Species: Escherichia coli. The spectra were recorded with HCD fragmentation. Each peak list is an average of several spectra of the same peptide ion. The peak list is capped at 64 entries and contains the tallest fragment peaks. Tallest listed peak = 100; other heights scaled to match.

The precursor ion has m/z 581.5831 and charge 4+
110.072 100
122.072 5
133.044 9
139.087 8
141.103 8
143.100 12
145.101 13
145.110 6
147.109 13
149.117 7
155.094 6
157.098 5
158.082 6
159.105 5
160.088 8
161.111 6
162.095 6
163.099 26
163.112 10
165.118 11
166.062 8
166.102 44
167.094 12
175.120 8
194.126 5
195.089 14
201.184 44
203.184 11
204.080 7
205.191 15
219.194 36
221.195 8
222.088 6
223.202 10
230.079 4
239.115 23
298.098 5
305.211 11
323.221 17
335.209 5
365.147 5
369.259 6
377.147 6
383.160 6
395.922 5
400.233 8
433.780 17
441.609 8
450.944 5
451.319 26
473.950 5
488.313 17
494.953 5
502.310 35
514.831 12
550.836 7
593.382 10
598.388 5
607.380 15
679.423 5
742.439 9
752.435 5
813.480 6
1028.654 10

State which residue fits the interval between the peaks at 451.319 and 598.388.
With a residue mass of 147.068, phenylalanine (F) matches the gap of 147.069.

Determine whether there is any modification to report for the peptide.
Yes, this peptide carries an iTRAQ 8-plex tag on the N-terminus, an iTRAQ 8-plex tag on K1, carbamidomethylation on C7 and an iTRAQ 8-plex tag on K12.

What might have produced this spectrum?
* (itraq8)-K(itraq8)EHPLHC(cam)AGSFK(itraq8)	0.99

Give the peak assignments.
  110.07 imm H
  133.04 imm C(cam)
  305.21 tag ion
  335.21 b3 3+
  369.26 b1 2+
  433.78 b2 2+
  450.94 b6 3+
  451.32 y1
  502.31 b3 2+
  550.84 b4 2+
  598.39 y2
  607.38 b5 2+
  742.44 y4
  813.48 y5

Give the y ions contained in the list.
y1, y2, y4 and y5.